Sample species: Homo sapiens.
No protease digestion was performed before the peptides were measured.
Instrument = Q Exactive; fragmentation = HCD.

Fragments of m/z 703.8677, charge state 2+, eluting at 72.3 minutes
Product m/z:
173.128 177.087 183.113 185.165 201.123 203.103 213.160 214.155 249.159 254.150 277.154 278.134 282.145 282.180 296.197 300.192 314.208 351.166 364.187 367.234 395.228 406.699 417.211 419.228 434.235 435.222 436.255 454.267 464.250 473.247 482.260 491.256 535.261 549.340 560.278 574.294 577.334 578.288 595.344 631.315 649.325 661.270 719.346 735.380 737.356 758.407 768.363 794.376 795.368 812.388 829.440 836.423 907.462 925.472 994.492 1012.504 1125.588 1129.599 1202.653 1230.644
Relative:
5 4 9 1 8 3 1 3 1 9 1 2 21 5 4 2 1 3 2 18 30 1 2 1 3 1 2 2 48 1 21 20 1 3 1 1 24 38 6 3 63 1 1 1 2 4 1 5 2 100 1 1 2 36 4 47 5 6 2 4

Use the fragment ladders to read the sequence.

Precursor m/z 703.8677, charge 2+, neutral mass 1405.721 Da.

y ladder (C-terminus first), start = water + proton (19.018):
y2 177.087: +158.069 = possibly A + S, or G + T
y3 278.134: +101.047 = T
y4 434.235: +156.101 = R
y5 491.256: +57.021 = G
y6 578.288: +87.032 = S
y7 649.325: +71.037 = A
y8 812.388: +163.063 = Y
y9 925.472: +113.084 = L/I
y10 1012.504: +87.032 = S
y11 1125.588: +113.084 = L/I
From: last y ion; to: whole peptide (MH+); difference: 281.14 = residues not identified by this step

b fragments, read from the N-terminus, starting with one proton (1.007):
b ion 282.145: +281.138 = residues not identified by this step
b ion 395.228: +113.083 = L/I
b ion 482.260: +87.032 = S
b ion 595.344: +113.084 = L/I
b ion 758.407: +163.063 = Y
b ion 829.440: +71.033 = A
b ion 1129.599: +300.159 = residues not identified by this step
b ion 1230.644: +101.045 = T
Spacing between the final b ion and MH+ minus water: 158.07 = possibly A + S, or G + T

Together the steps give [281.138 Da]LSLYASGRT[158.069 Da], with each open stretch written as its mass. Leu and Ile weigh the same, so both are written L.

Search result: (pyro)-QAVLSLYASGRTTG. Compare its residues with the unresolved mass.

(pyro)-QAV accounts for the 281.138 gap (calc. 281.138).
TG accounts for the 158.069 gap (calc. 158.069).
The peptide's calculated mass is 1405.720 Da.

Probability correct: 99%
Fragment assignments:
y2	177.087
y3	278.134
y4	434.235
y5	491.256
y6	578.288
y7	649.325
y8	812.388
y8 2+	406.699
y9	925.472
y10	1012.504
y11	1125.588
b3	282.145
b4	395.228
b5	482.260
b6	595.344
b7	758.407
b8	829.440
b11	1129.599
b12	1230.644
y4-NH3	417.211
y5-H2O	473.247
y6-H2O	560.278
y7-H2O	631.315
y8-H2O	794.376
y8-NH3	795.368
y9-H2O	907.462
y10-H2O	994.492
b5-H2O	464.250
b6-H2O	577.334
a3	254.150
a4	367.234
a5	454.267
a12	1202.653
internal LS-CO	173.128
internal LS-H2O	183.113
internal VL-CO	185.165
internal LS	201.123
internal TT	203.103
internal VL	213.160
internal LY-CO	249.159
internal LY	277.154
internal VLS-H2O	282.180
internal LSL-H2O	296.197
internal VLS	300.192
internal LSL	314.208
internal SLY	364.187
internal SLYA	435.222